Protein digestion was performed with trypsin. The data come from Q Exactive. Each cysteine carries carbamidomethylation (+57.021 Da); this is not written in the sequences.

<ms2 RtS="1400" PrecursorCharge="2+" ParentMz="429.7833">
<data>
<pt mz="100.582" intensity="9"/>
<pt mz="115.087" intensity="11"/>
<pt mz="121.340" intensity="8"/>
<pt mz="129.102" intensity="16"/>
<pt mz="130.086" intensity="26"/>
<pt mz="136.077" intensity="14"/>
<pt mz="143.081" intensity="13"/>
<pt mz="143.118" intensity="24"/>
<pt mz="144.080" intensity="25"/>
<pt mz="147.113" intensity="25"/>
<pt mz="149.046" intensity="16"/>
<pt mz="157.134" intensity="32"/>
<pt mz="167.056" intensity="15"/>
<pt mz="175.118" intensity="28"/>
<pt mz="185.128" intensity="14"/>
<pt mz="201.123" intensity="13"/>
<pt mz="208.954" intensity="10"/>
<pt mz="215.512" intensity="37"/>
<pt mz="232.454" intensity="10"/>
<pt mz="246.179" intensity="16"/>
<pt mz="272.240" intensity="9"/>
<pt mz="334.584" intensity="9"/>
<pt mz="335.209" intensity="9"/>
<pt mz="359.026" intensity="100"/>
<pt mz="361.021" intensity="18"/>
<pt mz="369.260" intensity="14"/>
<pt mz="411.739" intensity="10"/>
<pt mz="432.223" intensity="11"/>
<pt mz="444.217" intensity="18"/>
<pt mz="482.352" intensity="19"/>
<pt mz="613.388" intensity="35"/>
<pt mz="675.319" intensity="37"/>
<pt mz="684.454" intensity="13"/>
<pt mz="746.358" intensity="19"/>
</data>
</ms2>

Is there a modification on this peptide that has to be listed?
Negative.

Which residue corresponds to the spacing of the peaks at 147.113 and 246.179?
A difference of 99.066 is observed; it matches valine (V), residue mass 99.068.

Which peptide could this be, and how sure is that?
RVLIMVK [0.95]

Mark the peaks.
613.388: b5
130.086: y1-NH3
147.113: y1
482.352: b4
246.179: y2
129.102: y1-H2O
369.260: b3

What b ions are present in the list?
b3, b4 and b5.